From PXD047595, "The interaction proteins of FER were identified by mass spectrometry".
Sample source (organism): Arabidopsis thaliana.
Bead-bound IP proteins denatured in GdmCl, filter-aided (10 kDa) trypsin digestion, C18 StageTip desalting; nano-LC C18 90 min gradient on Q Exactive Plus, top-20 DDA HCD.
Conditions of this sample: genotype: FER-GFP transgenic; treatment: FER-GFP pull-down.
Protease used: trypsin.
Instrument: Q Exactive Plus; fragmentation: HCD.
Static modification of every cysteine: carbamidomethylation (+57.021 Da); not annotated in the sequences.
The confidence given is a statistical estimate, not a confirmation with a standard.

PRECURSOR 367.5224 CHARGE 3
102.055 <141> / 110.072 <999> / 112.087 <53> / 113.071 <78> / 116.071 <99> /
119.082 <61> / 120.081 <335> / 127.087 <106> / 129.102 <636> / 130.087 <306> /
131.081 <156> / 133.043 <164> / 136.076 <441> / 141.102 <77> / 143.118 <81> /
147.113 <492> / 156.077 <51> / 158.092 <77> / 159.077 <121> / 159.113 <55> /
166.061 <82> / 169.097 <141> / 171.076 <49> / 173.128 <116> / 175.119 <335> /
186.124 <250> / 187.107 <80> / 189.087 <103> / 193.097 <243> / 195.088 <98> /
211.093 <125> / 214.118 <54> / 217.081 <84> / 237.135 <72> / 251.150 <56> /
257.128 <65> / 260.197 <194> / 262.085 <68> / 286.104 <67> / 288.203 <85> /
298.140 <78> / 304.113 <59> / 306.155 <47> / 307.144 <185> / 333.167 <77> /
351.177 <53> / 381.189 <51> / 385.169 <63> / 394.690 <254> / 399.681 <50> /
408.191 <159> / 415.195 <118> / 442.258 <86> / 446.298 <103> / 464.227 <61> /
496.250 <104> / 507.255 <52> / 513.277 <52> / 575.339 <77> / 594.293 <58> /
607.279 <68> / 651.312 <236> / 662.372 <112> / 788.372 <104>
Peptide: VNVHGSVTCK
Probability: 99%
Mods: only the fixed ones; Mass error: +0.9 ppm; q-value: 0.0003; Observed mass: 1099.545 Da; Residues the ladder does not order: V1-N2, G5-S6
Identified fragments: 110.07 (imm H); 129.10 (y1-H2O); 130.09 (y1-NH3); 133.04 (imm C(cam)); 147.11 (y1); 186.12 (a2); 214.12 (b2); 307.14 (y2); 351.18 (internal NVH); 381.19 (internal VHGS); 394.69 (y7²⁺); 408.19 (y3); 507.26 (y4); 651.31 (y6); 788.37 (y7)